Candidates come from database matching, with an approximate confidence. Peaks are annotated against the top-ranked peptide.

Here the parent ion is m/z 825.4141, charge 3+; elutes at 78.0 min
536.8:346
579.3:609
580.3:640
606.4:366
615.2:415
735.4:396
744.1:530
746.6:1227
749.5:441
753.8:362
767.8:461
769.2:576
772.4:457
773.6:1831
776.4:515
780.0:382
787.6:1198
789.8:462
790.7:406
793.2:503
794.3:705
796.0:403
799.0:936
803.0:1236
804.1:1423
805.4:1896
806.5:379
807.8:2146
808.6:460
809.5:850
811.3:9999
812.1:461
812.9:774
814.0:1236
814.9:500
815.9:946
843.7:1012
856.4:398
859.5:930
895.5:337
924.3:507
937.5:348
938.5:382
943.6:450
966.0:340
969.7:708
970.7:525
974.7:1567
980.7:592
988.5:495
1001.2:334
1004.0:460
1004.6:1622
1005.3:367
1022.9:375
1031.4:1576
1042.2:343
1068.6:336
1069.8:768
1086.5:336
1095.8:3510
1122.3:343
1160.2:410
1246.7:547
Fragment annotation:
- 773.6: y20^3
- 859.5: y8
- 895.5: b7-18
- 974.7: y17^2
- 988.5: y9
- 1031.4: y18^2
- 1095.8: y19^2
- 1246.7: y11
Rank 1: [Carbamyl]-IKELTERAEDEEEINAELTAK
Confidence: 20%
Close rivals: IK[Carbamyl]ELTERAEDEEEINAELTAK (prob. 15%)
Too few site-determining ions to place the modification firmly.
Observed mass: 2473.220 Da

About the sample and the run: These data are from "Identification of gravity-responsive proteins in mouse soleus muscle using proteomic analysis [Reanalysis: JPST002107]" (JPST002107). Origin (species): Mus musculus. Proteomic study of mouse soleus muscle under altered gravity (spaceflight, hypergravity and hindlimb unloading) to find gravity-responsive proteins linked to muscle and bone loss. Muscles from male C57BL/6J mice were analysed against matched controls, and soluble and insoluble protein fractions appear to have been measured separately. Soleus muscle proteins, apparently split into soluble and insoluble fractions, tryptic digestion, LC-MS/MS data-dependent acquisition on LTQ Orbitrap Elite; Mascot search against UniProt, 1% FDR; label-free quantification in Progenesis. Experimental condition: strain: C57BL/6J; material: soleus muscle; treatment: hindlimb unloading. Protease for the digest: trypsin. Instrument used: LTQ Orbitrap Elite. Fragment masses are of low resolution, good to about 0.5 m/z.